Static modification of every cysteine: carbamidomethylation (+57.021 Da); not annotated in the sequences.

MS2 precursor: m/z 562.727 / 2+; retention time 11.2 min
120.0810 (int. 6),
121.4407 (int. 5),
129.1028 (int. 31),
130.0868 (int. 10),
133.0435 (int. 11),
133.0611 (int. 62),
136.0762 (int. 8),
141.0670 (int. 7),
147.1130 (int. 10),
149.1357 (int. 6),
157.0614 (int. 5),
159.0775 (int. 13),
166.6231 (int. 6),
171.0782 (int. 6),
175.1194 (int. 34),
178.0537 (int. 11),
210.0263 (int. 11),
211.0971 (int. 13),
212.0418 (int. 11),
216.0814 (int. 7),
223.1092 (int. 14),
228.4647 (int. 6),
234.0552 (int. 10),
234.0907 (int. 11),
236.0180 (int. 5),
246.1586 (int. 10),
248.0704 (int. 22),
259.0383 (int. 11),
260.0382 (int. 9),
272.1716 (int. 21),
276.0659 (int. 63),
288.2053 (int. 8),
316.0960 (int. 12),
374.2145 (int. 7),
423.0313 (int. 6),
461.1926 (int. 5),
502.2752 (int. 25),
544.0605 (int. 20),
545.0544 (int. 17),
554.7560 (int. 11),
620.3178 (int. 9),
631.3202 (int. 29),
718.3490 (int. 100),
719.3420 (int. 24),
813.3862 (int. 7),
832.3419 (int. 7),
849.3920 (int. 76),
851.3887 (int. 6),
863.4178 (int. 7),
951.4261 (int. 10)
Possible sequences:
#1 DCMSEQQAR, probability 0.99
Modifications: only the fixed ones
Share of listed intensity explained: 45%
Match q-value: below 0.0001
Source protein: Cytochrome c oxidase assembly factor 4 homolog, mitochondrial (COA4, Q9NYJ1)
Residues: 63-71
Measured neutral mass: 1123.439 Da
Residues whose order the peaks leave open: D1-C2
Marked peaks: y6 = 718.3490; y7 = 849.3920; b2 = 276.0659; y1 = 175.1194; y5 = 631.3202; y4 = 502.2752; a2 = 248.0704; imm. C(cam) = 133.0435; y2 = 246.1586; y3 = 374.2145

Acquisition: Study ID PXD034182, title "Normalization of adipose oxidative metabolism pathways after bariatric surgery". The origin of the sample is Homo sapiens. Experimental condition: material: subcutaneous abdominal adipose tissue; clinical group: morbid obesity; time: baseline (at surgery). The digestion used trypsin. Spectra were acquired by HCD fragmentation; the instrument was Q Exactive HF.